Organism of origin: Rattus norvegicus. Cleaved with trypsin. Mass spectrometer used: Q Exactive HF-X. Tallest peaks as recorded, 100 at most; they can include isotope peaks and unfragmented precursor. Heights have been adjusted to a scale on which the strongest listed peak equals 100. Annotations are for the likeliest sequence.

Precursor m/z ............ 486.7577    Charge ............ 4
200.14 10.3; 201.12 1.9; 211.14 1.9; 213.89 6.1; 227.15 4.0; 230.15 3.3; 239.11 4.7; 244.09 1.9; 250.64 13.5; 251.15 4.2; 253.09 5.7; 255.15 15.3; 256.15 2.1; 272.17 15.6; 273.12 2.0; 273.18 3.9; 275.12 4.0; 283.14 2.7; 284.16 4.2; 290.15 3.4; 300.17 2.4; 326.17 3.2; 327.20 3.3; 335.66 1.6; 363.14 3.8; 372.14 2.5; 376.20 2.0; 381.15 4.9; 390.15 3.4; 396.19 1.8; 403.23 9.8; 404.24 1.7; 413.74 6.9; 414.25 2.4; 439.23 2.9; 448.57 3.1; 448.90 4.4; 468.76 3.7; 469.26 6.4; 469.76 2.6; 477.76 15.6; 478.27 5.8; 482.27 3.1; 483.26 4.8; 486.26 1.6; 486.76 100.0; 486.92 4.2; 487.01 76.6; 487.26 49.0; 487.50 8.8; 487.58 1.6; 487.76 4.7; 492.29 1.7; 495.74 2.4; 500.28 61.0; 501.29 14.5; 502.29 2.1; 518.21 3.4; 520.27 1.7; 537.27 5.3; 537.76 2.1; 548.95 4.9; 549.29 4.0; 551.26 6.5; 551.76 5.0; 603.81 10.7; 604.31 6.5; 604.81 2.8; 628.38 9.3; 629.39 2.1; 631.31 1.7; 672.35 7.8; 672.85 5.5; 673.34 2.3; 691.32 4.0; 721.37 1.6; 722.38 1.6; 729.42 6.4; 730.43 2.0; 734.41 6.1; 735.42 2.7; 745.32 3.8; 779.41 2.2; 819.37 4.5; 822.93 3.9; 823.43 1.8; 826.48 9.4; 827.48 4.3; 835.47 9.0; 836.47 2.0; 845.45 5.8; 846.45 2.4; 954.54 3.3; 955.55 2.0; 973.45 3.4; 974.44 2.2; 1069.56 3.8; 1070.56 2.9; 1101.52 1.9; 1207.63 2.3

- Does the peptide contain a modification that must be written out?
  Nope.

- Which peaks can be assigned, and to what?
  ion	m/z
int. TK	230.15
y4²⁺	250.64
int. IH	251.15
a2	272.17
y2-NH3	273.12
y2	290.15
b2	300.17
int. PLD	326.17
int. PTK	327.20
int. HDQ	381.15
int. HHD	390.15
y3	403.23
y7²⁺	413.74
int. STIH	439.23
y11³⁺	448.57
y11³⁺+i	448.90
y8-H2O²⁺	468.76
y8-NH3²⁺	469.26
y8-NH3²⁺+i	469.76
y4-H2O	482.27
y4-NH3	483.26
p⁴⁺	486.76
p⁴⁺+i	487.01
p⁴⁺+2i	487.26
b8²⁺	495.74
y4	500.28
int. HHDQ	518.21
y14³⁺	548.95
b9-NH3²⁺	551.26
b9-NH3²⁺+i	551.76
y10²⁺	603.81
y10²⁺+i	604.31
y10²⁺+2i	604.81
y5	628.38
y11²⁺	672.35
y11²⁺+i	672.85
y6	729.42
y6+i	730.43
y13²⁺	779.41
y14²⁺	822.93
y14²⁺+i	823.43
y7	826.48
y7+i	827.48
y8	954.54
y8+i	955.55
y9	1069.56
y9+i	1070.56
b9-NH3	1101.52

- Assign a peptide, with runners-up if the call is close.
  WLSTIHHDQPTKPLDR (secure, 99%)

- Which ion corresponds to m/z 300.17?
  The m/z 300.17 peak is b2, meaning the first 2 residues (WL), charge 1+.

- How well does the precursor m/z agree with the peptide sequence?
  The calculated m/z comes out at 486.7576, for an error of +0.2 ppm.

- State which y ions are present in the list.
  y2, y3, y4, y5, y6, y7, y8, y9, y10, y11, y13 and y14.

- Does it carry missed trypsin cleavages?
  Missed cleavages: none.